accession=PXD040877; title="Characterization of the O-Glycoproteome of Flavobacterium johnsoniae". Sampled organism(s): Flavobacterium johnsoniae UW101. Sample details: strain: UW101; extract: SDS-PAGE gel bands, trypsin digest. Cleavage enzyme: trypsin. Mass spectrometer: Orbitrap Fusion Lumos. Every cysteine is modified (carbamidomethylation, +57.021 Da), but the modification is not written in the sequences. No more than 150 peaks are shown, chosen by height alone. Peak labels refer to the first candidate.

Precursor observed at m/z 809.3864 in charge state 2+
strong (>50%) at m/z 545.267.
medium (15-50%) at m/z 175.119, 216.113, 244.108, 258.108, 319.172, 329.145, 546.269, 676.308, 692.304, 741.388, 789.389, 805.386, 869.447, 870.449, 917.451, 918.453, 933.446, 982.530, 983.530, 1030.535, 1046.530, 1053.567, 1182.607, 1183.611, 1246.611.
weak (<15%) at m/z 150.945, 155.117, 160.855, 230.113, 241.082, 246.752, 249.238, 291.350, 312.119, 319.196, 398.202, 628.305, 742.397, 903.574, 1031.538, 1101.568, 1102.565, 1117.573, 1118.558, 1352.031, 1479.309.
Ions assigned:
- y_1, 175.119
- y_3, 319.172
- y_5, 545.267
- y_6, 692.304
- y_7, 805.386
- y_8, 933.446
- y_9, 1046.530
- y_10, 1117.573
- y_11, 1246.611
- b_2, 244.108
- y_6-CH4SO, 628.305
- y_7-CH4SO, 741.388
- y_8-CH4SO, 869.447
- y_9-CH4SO, 982.530
- y_10-CH4SO, 1053.567
- y_11-CH4SO, 1182.607
- a_2, 216.113
- internal QE-CO, 230.113
- internal QE, 258.108
- internal QEA, 329.145
- y_5 isotope, 546.269
- y_7-CH4SO isotope, 742.397
- y_8-CH4SO isotope, 870.449
- y_9-CH4SO isotope, 983.530
- y_11-CH4SO isotope, 1183.611
First choice: GWQEALQLM(ox)PEGSR
How sure: 99%
Modified residues: oxidation on M9
Molecular formula: C69H108N20O23S
Mass error: -2.1 ppm
Explained intensity: 70%
Backbone bonds with an ion: 10 of 13
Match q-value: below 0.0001
Protein's organism: Flavobacterium johnsoniae
Neutral mass: 1616.758 Da